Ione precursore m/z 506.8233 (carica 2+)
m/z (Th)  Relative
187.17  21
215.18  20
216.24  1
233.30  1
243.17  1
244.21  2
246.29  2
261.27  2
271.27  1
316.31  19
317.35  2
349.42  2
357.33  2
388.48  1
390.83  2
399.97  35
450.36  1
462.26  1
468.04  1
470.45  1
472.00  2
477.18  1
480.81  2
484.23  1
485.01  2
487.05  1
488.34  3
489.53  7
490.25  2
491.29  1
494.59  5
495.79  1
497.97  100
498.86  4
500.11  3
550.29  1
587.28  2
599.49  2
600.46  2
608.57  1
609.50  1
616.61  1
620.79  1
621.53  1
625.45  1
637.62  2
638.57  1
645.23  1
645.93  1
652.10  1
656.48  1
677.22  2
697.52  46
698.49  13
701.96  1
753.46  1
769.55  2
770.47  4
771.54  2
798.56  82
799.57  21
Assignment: TITPIVQLK
Confidence in the match: very high, 99%
Next best: none
Modified residues: none
Molecular formula: C47H85N11O13
Precursor mass error: -0.8 ppm
Explained intensity: 80%
Bond coverage: 4 of 8
Measured neutral mass: 1011.632 Da
Ions assigned: [(187.17, "a_2+"), (215.18, "b_2+"), (244.21, "y_4++"), (316.31, "b_3+"), (399.97, "y_7++"), (497.97, "precursor-H2O++"), (600.46, "y_5+"), (697.52, "y_6+"), (698.49, "y_6+ M+1"), (798.56, "y_7+"), (799.57, "y_7+ M+1")]

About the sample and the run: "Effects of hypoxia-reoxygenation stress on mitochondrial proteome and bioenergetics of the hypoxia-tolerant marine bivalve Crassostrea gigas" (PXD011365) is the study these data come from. The sample was obtained from Magallana gigas. The sample: material: gill mitochondria; extract: phosphoprotein-enriched mitochondrial proteins. The peptides result from digestion with trypsin. Expect fragment mass errors of up to 0.5 m/z.